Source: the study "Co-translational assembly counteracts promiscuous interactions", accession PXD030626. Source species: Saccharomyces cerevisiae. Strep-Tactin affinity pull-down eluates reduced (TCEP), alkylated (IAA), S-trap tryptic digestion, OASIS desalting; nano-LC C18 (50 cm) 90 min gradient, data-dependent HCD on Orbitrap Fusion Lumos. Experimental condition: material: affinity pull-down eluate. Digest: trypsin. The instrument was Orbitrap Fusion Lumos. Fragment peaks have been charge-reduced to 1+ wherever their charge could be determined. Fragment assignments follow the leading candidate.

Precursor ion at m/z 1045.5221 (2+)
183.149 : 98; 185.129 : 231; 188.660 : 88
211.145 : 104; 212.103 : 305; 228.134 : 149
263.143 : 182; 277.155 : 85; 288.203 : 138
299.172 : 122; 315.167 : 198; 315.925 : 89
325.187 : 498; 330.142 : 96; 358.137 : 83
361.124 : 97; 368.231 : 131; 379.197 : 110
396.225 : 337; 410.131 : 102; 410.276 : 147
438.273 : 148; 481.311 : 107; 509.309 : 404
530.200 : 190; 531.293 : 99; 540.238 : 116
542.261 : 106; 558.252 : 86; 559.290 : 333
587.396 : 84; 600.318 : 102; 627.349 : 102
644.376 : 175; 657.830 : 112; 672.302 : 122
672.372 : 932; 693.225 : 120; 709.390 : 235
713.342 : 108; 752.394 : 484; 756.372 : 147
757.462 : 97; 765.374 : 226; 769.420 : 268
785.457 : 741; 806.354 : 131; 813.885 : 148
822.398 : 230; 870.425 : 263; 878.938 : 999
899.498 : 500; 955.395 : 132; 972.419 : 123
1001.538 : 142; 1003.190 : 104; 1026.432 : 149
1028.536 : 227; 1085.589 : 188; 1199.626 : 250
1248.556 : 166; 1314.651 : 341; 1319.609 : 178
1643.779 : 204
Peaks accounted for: 183.149 -> a2, 211.145 -> b2, 263.143 -> y2, 299.172 -> internal NLA, 315.167 -> internal SNL, 325.187 -> b3, 330.142 -> internal QSN, 358.137 -> internal NDQ, 396.225 -> internal PNLA, 410.276 -> a4, 438.273 -> b4, 481.311 -> a5, 509.309 -> b5, 530.200 -> internal NWND, 559.290 -> internal PNLAY, 644.376 -> a6, 672.372 -> b6, 757.462 -> a7, 785.457 -> b7, 899.498 -> b8, 1085.589 -> b9, 1199.626 -> b10, 1314.651 -> b11, 1643.779 -> b14
Possible peptides:
1) IPNLAYINWNDQSNLALM: fairly confident, 95%
Modified residues: none; Formula: C94H144N24O28S; Monoisotopic mass: 2089.0303 Da; Matched intensity: 48%; Source protein: Nucleoporin NUP82 (NUP82, P40368); Residues: 423-440; Protein's organism: Saccharomyces cerevisiae; Observed mass: 2089.030 Da; Specificity: one end was not made by the enzyme